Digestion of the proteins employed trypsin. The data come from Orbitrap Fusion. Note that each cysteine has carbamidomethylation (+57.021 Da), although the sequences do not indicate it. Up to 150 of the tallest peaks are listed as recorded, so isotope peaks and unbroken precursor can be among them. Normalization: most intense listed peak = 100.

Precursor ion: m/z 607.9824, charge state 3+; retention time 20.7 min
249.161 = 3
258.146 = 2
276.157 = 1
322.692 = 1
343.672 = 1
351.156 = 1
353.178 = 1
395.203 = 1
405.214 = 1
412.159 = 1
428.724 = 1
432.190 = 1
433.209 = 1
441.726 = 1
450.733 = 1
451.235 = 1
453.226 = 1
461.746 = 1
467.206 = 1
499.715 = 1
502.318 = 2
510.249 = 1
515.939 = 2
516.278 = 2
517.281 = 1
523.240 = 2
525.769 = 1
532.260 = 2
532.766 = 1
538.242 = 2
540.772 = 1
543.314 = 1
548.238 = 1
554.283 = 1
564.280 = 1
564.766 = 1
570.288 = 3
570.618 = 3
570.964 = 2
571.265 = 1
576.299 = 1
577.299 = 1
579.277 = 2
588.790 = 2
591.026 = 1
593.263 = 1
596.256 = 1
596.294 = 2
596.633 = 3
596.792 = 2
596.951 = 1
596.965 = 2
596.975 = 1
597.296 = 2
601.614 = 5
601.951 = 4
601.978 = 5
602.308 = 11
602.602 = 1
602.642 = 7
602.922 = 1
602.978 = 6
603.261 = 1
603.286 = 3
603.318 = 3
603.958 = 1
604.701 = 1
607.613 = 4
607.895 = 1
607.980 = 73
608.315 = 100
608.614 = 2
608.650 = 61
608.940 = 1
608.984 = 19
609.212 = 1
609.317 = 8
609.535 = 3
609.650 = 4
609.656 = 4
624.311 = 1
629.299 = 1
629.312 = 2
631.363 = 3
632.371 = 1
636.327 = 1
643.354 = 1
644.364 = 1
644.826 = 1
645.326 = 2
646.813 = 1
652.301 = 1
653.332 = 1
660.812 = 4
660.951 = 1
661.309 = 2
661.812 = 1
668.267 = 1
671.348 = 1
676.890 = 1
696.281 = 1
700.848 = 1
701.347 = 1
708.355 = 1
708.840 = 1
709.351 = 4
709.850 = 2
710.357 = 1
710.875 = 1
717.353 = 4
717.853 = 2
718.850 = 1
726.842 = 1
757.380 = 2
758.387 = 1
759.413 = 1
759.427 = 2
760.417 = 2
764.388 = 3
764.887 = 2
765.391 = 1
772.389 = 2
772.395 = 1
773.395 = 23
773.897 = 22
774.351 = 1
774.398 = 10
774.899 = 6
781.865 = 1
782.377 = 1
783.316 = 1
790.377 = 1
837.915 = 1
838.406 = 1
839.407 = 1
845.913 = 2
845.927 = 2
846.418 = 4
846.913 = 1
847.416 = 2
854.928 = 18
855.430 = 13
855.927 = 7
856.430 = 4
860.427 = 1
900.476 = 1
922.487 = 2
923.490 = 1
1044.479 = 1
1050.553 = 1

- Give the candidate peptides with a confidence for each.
  1. LYKEHTQYQEILEK (99%)

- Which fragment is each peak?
  a_2 = 249.161 | y_2-H2O = 258.146 | y_2 = 276.157 | internal KEH = 395.203 | b_7-H2O(2+) = 441.726 | b_7(2+) = 450.733 | b_7(2+) 13C = 451.235 | y_7-NH3(2+) = 453.226 | y_7(2+) = 461.746 | y_4 = 502.318 | y_8(2+) = 525.769 | b_8(2+) = 532.260 | b_8(2+) 13C = 532.766 | y_13(3+) = 570.288 | y_13(3+) 13C = 570.618 | y_9(2+) = 576.299 | b_9(2+) = 596.294 | b_9(2+) 13C = 596.792 | precursor-H2O(3+) = 601.978 | precursor-NH3(3+) = 602.308 | precursor-NH3(3+) 13C = 602.642 | precursor-NH3(3+) 13C2 = 602.978 | precursor(3+) = 607.980 | precursor(3+) 13C = 608.315 | precursor(3+) 13C2 = 608.650 | precursor(3+) 13C3 = 608.984 | y_5 = 631.363 | y_5 13C = 632.371 | y_10-NH3(2+) = 636.327 | a_5 = 643.354 | y_10(2+) = 644.826 | y_10(2+) 13C = 645.326 | b_10-NH3(2+) = 652.301 | b_5-H2O = 653.332 | b_10(2+) = 660.812 | b_10(2+) 13C = 661.309 | b_10(2+) 13C2 = 661.812 | b_5 = 671.348 | y_11-NH3(2+) = 700.848 | y_11-NH3(2+) 13C = 701.347 | b_11-H2O(2+) = 708.355 | b_11-NH3(2+) = 708.840 | y_11(2+) = 709.351 | y_11(2+) 13C = 709.850 | y_11(2+) 13C2 = 710.357 | b_11(2+) = 717.353 | b_11(2+) 13C = 717.853 | y_6 = 759.427 | y_12-H2O(2+) = 764.388 | y_12-H2O(2+) 13C = 764.887 | y_12-H2O(2+) 13C2 = 765.391 | b_6 = 772.395 | y_12(2+) = 773.395 | y_12(2+) 13C = 773.897 | y_12(2+) 13C2 = 774.398 | y_12(2+) 13C3 = 774.899 | b_13(2+) = 838.406 | y_13-H2O(2+) = 845.927 | y_13-NH3(2+) = 846.418 | y_13-NH3(2+) 13C = 846.913 | y_13-NH3(2+) 13C2 = 847.416 | y_13(2+) = 854.928 | y_13(2+) 13C = 855.430 | y_13(2+) 13C2 = 855.927 | y_13(2+) 13C3 = 856.430 | y_7 = 922.487 | y_7 13C = 923.490 | y_8 = 1050.553